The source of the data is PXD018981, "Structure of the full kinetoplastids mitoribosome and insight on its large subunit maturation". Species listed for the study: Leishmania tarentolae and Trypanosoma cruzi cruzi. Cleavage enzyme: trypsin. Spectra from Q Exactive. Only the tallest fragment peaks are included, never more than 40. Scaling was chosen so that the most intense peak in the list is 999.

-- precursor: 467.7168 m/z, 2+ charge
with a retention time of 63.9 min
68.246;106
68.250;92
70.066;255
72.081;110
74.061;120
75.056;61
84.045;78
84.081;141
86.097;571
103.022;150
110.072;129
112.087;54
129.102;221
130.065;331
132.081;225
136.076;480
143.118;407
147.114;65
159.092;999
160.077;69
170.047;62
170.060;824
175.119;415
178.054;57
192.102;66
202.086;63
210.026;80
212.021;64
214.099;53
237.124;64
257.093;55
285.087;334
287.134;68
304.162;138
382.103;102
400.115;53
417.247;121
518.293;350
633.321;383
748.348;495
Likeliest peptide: WDDTIER (prob. 0.99)
Modified residues: none; Elemental formula: C40H59N11O15; Theoretical neutral mass: 933.4192 Da; Precursor mass error: -0.2 ppm; Explained intensity: 45%; Observed mass: 933.419 Da; Order taken from the database: none
Annotated peaks:
159.092  imm W
86.097  imm L/I
748.348  y6
175.119  y1
633.321  y5
518.293  y4
304.162  y2
417.247  y3
74.061  imm T
84.045  imm E-H2O
287.134  y2-NH3
112.087  imm R-NH3